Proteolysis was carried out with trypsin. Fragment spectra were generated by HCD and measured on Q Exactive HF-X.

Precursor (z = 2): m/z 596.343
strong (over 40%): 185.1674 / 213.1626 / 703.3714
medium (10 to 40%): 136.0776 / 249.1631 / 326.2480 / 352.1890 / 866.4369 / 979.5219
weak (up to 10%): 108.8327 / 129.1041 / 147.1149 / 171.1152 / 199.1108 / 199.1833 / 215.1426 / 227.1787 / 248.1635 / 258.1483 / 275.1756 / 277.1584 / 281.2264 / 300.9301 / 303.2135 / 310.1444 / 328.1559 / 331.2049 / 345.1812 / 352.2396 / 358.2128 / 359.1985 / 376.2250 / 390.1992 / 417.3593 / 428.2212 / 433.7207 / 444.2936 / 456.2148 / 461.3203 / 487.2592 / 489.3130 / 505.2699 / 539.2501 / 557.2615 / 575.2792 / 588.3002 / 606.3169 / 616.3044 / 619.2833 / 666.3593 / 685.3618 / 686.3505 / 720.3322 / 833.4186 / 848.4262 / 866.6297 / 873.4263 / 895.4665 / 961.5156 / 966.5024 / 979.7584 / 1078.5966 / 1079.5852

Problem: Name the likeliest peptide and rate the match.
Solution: LVLYPTEQTK (99%)

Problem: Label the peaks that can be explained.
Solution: 147.1149 y1, 248.1635 y2, 376.2250 y3, 505.2699 y4, 606.3169 y5, 703.3714 y6, 352.1890 y6^2, 866.4369 y7, 433.7207 y7^2, 979.5219 y8, 1078.5966 y9, 213.1626 b2, 326.2480 b3, 489.3130 b4, 129.1041 y1-H2O, 358.2128 y3-H2O, 359.1985 y3-NH3, 487.2592 y4-H2O, 685.3618 y6-H2O, 686.3505 y6-NH3, 848.4262 y7-H2O, 961.5156 y8-H2O, 185.1674 a2, 461.3203 a4, 171.1152 int(PT-CO), 199.1108 int(PT), 249.1631 int(LY-CO), 277.1584 int(LY), 310.1444 int(PTE-H2O), 328.1559 int(PTE), 456.2148 int(PTEQ), 557.2615 int(PTEQT), 136.0776 immonium Y
Further peaks fit a co-eluting peptide: IIATQYLDQK [z=2] - 227.1787 b2, 275.1756 y2, 666.3593 y5, 895.4665 y7, 966.5024 y8, 1079.5852 y9